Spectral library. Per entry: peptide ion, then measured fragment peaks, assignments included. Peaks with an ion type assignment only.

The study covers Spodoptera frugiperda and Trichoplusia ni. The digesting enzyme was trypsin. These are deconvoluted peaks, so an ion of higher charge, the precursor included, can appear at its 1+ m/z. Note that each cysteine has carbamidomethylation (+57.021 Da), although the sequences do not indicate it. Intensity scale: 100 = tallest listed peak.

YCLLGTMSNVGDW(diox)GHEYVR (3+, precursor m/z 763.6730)
110.072   9 "imm. H"
133.043   4 "imm. C(cam)"
136.076   79 "imm. Y"
159.077   4 "int. GT"
175.119   20 "y1"
199.181   100 "int. LL-CO"
202.082   8 "int. SN"
227.175   25 "int. LL"
246.127   12 "int. CL-CO"
274.123   8 "int. CL"
274.188   6 "y2"
296.105   10 "a2"
324.101   68 "b2"
333.122   4 "int. MSN"
387.208   4 "int. CLL"
437.185   18 "b3"
437.250   13 "y3"
566.293   9 "y4"
703.352   8 "y5"
760.373   10 "y6"
961.415   11 "y7-NH3"
978.442   20 "y7"
1093.469   9 "y8"
1133.471   4 "y9-NH3"
1150.491   79 "y9"
1249.560   22 "y10"
1363.602   15 "y11"
1433.606   5 "y12-NH3"
1450.632   24 "y12"
1581.672   4 "y13"
1721.718   5 "y15-H2O"
How sure: 0.90

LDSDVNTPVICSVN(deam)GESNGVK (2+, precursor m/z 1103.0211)
129.102   7 "y1-H2O"
130.086   6 "y1-NH3"
147.113   14 "y1"
169.133   12 "int. PV-CO"
187.108   7 "int. SV"
197.128   21 "int. PV"
201.123   13 "a2"
203.066   13 "int. DS"
214.118   12 "int. VN"
215.102   6 "int. DV"
216.098   32 "int. NT"
229.118   35 "b2"
300.083   11 "int. DSD-H2O"
302.134   13 "int. SDV"
303.202   16 "y3"
310.212   12 "int. PVI"
315.167   7 "int. VNT"
316.149   10 "b3"
318.093   31 "int. DSD"
413.166   23 "b4-H2O"
417.163   25 "int. DSDV"
417.246   9 "y4"
431.177   47 "b4"
470.245   7 "int. PVIC"
502.252   19 "a5"
504.274   28 "y5"
512.233   6 "b5-H2O"
530.246   16 "b5"
627.260   9 "b6-NH3"
644.289   8 "b6"
673.319   7 "y7-NH3"
690.340   87 "y7"
727.326   9 "b7-H2O"
728.311   13 "b7-NH3"
745.334   10 "b7"
788.343   14 "y8-NH3"
805.368   100 "y8"
904.437   17 "y9"
991.469   36 "y10"
1134.476   13 "y11-NH3"
1151.499   56 "y11"
1264.584   43 "y12"
1443.690   11 "y14-NH3"
1460.704   93 "y14"
1543.736   7 "y15-H2O"
1561.750   11 "y15"
1657.772   6 "y16-H2O"
1675.798   8 "y16"
How sure: 0.99